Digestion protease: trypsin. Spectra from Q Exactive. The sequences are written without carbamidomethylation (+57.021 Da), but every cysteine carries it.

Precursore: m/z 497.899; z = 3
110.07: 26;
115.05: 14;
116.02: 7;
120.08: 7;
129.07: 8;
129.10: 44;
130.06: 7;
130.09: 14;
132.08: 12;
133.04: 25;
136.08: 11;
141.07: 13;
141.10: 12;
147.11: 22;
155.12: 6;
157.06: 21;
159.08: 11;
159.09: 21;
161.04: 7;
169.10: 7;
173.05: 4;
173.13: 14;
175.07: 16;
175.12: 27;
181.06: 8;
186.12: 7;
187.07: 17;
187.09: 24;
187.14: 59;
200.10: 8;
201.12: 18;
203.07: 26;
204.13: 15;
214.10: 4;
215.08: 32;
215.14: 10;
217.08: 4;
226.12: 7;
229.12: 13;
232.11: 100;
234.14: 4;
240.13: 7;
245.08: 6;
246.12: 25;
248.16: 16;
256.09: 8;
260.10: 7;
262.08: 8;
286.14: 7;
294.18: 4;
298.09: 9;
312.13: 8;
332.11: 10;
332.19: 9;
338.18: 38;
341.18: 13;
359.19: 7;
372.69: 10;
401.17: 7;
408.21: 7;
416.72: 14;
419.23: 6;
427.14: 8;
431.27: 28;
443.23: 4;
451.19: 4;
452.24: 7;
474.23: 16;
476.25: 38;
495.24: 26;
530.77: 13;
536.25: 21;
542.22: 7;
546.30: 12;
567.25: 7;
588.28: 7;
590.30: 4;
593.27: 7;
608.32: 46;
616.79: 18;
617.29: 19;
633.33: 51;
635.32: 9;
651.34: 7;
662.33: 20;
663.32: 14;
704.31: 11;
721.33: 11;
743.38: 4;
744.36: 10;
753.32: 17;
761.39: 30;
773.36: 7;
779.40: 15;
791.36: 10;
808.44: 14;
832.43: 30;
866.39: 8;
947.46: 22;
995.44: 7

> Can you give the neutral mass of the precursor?
The calculation (m/z − 1.00728) × 3 returns 1490.675 Da.

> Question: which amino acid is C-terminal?
Residue: arginine (R).

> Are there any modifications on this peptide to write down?
No reportable modification.

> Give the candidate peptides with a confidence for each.
CVGDLDAQSDKQR (firm)

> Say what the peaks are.
y(1) 175.12 | y(3) 431.27 | y(4) 546.30 | y(5) 633.33 | y(6) 761.39 | y(7) 832.43 | y(7) 2+ 416.72 | y(8) 947.46 | y(8) 2+ 474.23 | y(9) 2+ 530.77 | y(10) 2+ 588.28 | y(11) 2+ 616.79 | b(2) 260.10 | y(6)-H2O 743.38 | y(6)-NH3 744.36 | y(6)-NH3 2+ 372.69 | y(7)-NH3 2+ 408.21 | a(1) 133.04 | a(2) 232.11 | internal GDL 286.14 | internal GDLD 401.17 | y(11) 2+ iso1 617.29